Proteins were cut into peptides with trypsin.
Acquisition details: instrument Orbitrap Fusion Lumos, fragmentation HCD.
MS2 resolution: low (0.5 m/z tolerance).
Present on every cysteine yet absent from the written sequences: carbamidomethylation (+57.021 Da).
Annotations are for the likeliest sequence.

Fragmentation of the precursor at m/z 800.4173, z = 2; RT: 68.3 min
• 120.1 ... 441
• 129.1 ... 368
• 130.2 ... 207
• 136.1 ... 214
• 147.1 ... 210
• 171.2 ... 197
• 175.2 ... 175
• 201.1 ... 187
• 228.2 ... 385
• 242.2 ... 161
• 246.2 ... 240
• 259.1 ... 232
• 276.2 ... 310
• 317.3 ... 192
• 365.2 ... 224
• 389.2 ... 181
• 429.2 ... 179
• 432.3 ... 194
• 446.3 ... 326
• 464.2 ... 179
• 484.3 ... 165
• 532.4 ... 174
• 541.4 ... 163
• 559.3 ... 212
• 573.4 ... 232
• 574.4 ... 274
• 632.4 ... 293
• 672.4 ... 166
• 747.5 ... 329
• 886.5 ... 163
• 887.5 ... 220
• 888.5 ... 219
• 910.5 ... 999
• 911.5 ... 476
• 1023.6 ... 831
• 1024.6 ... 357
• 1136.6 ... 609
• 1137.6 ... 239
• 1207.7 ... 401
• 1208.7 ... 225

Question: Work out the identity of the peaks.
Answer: immonium F 120.1, y1-H2O 129.1, immonium Y 136.1, y1 147.1, b2-H2O 171.2, b3-H2O or y2-H2O 228.2, b3 or y2 246.2, y3 317.3, a4 365.2, y4 432.3, b5-H2O 446.3, b5 464.2, b6-H2O 559.3, y6 632.4, b7-H2O 672.4, y7 747.5, y8 910.5, y8 iso1 911.5, y9 1023.6, y9 iso1 1024.6, y10 1136.6, y10 iso1 1137.6, y11 1207.7, y11 iso1 1208.7

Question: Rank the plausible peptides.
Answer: {"STGFALIYDSLDAVK": 0.99}

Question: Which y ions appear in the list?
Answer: y1, y3, y4, y6, y7, y8, y9, y10 and y11.

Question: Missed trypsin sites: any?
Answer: Missed sites: 0.

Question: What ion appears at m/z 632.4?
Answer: Peak m/z 632.4 -> y6: the last 6 residues (SLDAVK), charge 1+.